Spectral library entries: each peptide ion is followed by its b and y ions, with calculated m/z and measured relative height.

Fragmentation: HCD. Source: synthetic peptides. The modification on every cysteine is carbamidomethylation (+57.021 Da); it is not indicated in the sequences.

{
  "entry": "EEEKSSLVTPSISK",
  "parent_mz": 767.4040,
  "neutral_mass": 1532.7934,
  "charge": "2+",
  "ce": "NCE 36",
  "peakList": [[147.113, 15, "y1"], [234.145, 56, "y2"], [259.092, 22, "b2"], [347.229, 16, "y3"], [388.135, 6, "b3"], [434.261, 11, "y4"], [516.230, 3, "b4"], [531.314, 100, "y5"], [573.840, 8, "y11++"], [603.262, 8, "b5"], [632.361, 41, "y6"], [638.361, 1, "y12++"], [690.294, 3, "b6"], [731.430, 17, "y7"], [803.378, 6, "b7"], [844.514, 10, "y8"], [902.447, 6, "b8"], [931.546, 19, "y9"], [1003.494, 7, "b9"], [1018.578, 36, "y10"], [1146.673, 7, "y11"], [1187.579, 3, "b11"]]
}

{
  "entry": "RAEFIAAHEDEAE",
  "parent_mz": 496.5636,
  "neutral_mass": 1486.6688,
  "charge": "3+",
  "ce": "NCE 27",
  "peakList": [[148.060, 50, "y1"], [219.098, 10, "y2"], [357.188, 2, "b3"], [448.741, 11, "b8++"], [504.257, 12, "b4"], [513.262, 15, "b9++"], [570.775, 44, "b10++"], [617.341, 6, "b5"], [635.297, 100, "b11++"], [670.815, 52, "b12++"], [688.378, 3, "b6"], [759.415, 9, "b7"], [871.343, 1, "y8"], [896.474, 3, "b8"]]
}

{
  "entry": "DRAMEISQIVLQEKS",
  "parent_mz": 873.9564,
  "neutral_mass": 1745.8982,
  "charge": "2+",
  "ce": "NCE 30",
  "peakList": [[234.145, 55, "y2"], [272.135, 5, "b2"], [363.187, 36, "y3"], [466.219, 14, "b8++"], [474.213, 18, "b4"], [491.246, 27, "y4"], [522.761, 55, "b9++"], [572.295, 45, "b10++"], [603.255, 18, "b5"], [604.330, 41, "y5"], [628.837, 9, "b11++"], [703.398, 18, "y6"], [716.340, 27, "b6"], [757.388, 18, "b13++"], [816.443, 41, "y14++"], [821.435, 9, "b14++"], [931.430, 55, "b8"], [1031.573, 9, "y9"], [1044.514, 64, "b9"], [1143.583, 100, "b10"], [1256.667, 77, "b11"], [1273.700, 5, "y11"], [1384.725, 50, "b12"], [1513.768, 45, "b13"]]
}

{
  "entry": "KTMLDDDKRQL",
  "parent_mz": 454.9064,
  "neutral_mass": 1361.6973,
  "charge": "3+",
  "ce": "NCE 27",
  "peakList": [[132.102, 2, "y1"], [230.150, 2, "b2"], [272.682, 17, "y4++"], [330.195, 57, "y5++"], [361.190, 1, "b3"], [387.709, 19, "y6++"], [416.262, 9, "y3"], [445.222, 9, "y7++"], [474.274, 2, "b4"], [501.764, 21, "y8++"], [544.357, 8, "y4"], [567.285, 43, "y9++"], [589.301, 5, "b5"], [616.309, 2, "b10++"], [617.808, 100, "y10++"], [659.383, 4, "y5"], [704.328, 10, "b6"], [774.410, 4, "y6"], [819.355, 3, "b7"], [889.437, 10, "y7"], [1002.521, 8, "y8"]]
}